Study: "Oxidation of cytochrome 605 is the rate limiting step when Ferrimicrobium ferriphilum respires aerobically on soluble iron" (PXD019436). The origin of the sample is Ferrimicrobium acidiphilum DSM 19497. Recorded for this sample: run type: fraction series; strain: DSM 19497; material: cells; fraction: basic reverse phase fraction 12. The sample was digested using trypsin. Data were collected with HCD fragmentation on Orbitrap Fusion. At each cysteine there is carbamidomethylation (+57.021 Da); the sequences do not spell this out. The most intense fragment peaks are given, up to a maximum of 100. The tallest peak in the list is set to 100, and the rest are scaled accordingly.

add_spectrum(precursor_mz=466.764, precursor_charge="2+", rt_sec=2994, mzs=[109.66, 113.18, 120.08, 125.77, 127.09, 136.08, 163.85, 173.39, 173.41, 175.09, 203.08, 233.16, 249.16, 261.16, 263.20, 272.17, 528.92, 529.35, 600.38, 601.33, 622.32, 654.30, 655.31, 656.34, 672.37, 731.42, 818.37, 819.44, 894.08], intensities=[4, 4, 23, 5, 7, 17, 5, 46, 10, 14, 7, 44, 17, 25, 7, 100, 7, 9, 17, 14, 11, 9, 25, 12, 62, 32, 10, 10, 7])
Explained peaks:
272.17: y2 +PR
601.33: y5 +TLD
672.37: y6 +A
819.44: y7 +F
261.16: b2 +LF
233.16: a2
120.08: imm. F
Peptide: LFATLDPR
Confidence: secure
Modified residues: none
Bond coverage: 4 of 7
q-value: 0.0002
Protein match: GTPase HflX (hflX, A0A0D8FWB6)
Location: 232-239
Protein's organism: Ferrimicrobium acidiphilum